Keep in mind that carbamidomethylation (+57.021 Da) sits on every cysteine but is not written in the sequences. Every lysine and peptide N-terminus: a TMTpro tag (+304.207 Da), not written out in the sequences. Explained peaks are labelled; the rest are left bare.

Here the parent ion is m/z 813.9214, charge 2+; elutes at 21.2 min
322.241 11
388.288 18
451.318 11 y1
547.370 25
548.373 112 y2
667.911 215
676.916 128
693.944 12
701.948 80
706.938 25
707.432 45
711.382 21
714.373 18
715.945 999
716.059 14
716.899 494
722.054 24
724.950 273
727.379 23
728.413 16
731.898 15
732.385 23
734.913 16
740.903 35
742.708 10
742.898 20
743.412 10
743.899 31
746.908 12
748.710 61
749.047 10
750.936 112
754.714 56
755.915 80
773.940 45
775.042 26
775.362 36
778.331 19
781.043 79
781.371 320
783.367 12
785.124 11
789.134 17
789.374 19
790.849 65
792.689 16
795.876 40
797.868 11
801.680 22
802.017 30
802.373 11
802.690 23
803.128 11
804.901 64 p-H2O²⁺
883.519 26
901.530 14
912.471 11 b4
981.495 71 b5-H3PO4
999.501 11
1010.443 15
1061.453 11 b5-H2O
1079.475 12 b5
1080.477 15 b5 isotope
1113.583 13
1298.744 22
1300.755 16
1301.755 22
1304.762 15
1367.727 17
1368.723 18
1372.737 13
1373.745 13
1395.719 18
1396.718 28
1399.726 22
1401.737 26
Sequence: RQS[+79.9663]RS[+79.9663]PK
Reliability: 90%
Not ruled out: nothing close
Modifications: phosphorylation on S3 and phosphorylation on S5
Explained intensity: 7%
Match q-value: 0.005

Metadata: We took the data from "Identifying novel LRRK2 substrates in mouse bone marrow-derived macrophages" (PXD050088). organism=Mus musculus. Digestion of the proteins employed trypsin. Data were collected with CID fragmentation on Orbitrap Eclipse.